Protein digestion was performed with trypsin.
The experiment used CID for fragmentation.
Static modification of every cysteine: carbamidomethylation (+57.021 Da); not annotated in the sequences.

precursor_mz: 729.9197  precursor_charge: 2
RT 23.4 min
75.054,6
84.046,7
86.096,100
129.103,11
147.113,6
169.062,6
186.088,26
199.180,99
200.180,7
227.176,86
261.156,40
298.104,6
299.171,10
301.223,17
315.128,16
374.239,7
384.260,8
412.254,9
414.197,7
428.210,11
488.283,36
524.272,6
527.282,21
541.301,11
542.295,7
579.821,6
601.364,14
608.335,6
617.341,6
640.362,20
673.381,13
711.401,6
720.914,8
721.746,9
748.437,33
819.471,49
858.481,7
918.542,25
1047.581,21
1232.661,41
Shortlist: {"ILGQEVAFININK": "99%"}
Formula: C67H111N17O19 | Theoretical neutral mass: 1457.8242 Da | Intensity explained: 88% | Residues whose order the peaks leave open: G3-Q4
Assignments:
75.054,6 unknown
84.046,7 Imm-E-H2O
86.096,100 Imm-L/I
129.103,11 y1-H2O
147.113,6 y1
169.062,6 unknown
186.088,26 GQ internal
199.180,99 a2
200.180,7 unknown
227.176,86 b2
261.156,40 y2
298.104,6 unknown
299.171,10 LGQ internal
301.223,17 unknown
315.128,16 GQE internal
374.239,7 y3
384.260,8 a4
412.254,9 b4
414.197,7 GQEV internal
428.210,11 unknown
488.283,36 y4
524.272,6 b5-NH3
527.282,21 unknown
541.301,11 b5
542.295,7 unknown
579.821,6 y10-NH3 2+
601.364,14 y5
608.335,6 unknown
617.341,6 unknown
640.362,20 b6
673.381,13 y12 2+
711.401,6 b7
720.914,8 precursor-H2O 2+
721.746,9 unknown
748.437,33 y6
819.471,49 y7
858.481,7 b8
918.542,25 y8
1047.581,21 y9
1232.661,41 y11